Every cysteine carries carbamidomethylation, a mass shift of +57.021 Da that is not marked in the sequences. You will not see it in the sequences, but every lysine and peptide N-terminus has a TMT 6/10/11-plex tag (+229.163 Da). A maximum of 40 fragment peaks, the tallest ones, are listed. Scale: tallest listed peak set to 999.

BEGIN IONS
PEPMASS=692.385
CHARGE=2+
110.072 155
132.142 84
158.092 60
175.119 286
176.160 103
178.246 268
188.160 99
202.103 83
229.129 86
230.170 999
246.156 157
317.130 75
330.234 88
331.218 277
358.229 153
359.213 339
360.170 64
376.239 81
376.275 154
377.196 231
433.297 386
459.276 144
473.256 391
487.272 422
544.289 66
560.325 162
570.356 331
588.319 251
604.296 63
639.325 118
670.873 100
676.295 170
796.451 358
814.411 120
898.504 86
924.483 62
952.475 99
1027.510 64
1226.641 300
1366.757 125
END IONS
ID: EQTPEHGK (99%)
PTMs: only the fixed ones
Elemental formula: C54[13C]8H100N14[15N]2O19
Backbone bonds with an ion: 6 of 7
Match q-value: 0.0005
Protein: Ribosomal L1 domain-containing protein 1 (RSL1D1, O76021)
Location: 338-345
Protein's organism: Homo sapiens
Neutral mass: 1382.755 Da
Ion assignments: imm H = 110.072, tag ion = 230.170, a1 = 331.218, b1 = 359.213, y1 = 376.275, y2 = 433.297, a2 = 459.276, b2 = 487.272, a3 = 560.325, y3 = 570.356, b3 = 588.319, y5 = 796.451, b5 = 814.411

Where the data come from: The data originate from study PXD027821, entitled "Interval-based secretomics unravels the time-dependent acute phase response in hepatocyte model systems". The biological source of the sample is Homo sapiens. The sample: material: secretome (cell culture supernatant). The digest was prepared with trypsin. The mass spectrometer used for acquisition was Q Exactive.